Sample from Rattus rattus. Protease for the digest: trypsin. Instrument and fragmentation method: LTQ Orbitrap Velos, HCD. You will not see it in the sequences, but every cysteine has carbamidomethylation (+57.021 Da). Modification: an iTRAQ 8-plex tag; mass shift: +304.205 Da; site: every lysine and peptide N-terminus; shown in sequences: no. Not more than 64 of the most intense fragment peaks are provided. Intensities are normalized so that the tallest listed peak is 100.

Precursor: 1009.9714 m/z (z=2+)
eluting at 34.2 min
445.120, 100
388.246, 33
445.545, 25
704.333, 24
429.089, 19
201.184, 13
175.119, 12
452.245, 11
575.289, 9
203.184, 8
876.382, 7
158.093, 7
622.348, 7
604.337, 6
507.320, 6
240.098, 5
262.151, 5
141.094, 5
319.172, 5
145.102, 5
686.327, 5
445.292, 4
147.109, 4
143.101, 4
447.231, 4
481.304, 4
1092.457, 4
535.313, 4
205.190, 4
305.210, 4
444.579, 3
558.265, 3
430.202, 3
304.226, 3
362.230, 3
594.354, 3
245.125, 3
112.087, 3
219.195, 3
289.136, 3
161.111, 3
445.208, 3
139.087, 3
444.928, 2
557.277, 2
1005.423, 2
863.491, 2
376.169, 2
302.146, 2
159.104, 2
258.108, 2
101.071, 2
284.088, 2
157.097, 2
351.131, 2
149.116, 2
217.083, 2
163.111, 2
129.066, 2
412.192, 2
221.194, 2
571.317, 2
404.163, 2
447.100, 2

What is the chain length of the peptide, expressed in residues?
The peptide has 15 residues.

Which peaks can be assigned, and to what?
  101.07 immonium Q
  112.09 immonium R-NH3
  158.09 y(1)-NH3
  175.12 y(1)
  245.13 y(2)-NH3
  262.15 y(2)
  302.15 y(3)-NH3
  305.21 whole tag
  319.17 y(3)
  430.20 y(4)-NH3
  447.23 y(4)
  452.25 b(1)
  535.31 b(2)-CH4SO
  557.28 y(5)-H2O
  558.27 y(5)-NH3
  571.32 a(2)
  575.29 y(5)
  622.35 b(3)-CH4SO
  704.33 y(6)
  863.49 b(5)-CH4SO
  876.38 y(8)
  1005.42 y(9)
  1092.46 y(10)

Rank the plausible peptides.
* M[Oxidation]FSLQSEGDEQQGSR: 99%

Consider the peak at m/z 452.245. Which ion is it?
The annotation at m/z 452.245 is b(1), which stands for the first residue (M), charge 1+.

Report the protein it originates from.
F-box only protein 4 (Fbxo4, A6KGC3, Rattus norvegicus), residues 302 to 316.

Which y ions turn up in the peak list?
y1, y2, y3, y4, y5, y6, y8, y9 and y10.